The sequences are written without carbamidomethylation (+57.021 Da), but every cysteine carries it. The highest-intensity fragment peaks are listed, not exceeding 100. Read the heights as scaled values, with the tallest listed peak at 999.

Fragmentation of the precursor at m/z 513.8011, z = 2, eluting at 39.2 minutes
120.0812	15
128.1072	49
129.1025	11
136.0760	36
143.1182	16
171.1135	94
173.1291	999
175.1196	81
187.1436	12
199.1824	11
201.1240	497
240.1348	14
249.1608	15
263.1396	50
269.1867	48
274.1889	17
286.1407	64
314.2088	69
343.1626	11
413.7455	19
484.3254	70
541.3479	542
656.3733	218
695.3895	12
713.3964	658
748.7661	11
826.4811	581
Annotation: y1 175.1196 | y2 274.1889 | y4 484.3254 | y5 541.3479 | y6 656.3733 | y7 713.3964 | y8 826.4811 | y8^2 413.7455 | b2 201.1240 | b3 314.2088 | y7-H2O 695.3895 | a2 173.1291 | int. IG-CO 143.1182 | int. IG 171.1135 | int. IGD 286.1407 | int. IGDG 343.1626
Best candidate: SIIGDGPIVR [0.99]
Formula: C45H79N13O14
Monoisotopic mass: 1025.5869 Da
Backbone bonds with an ion: 7 of 9
Neutral mass: 1025.588 Da

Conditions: The sample derives from Homo sapiens. Fragmentation used: HCD.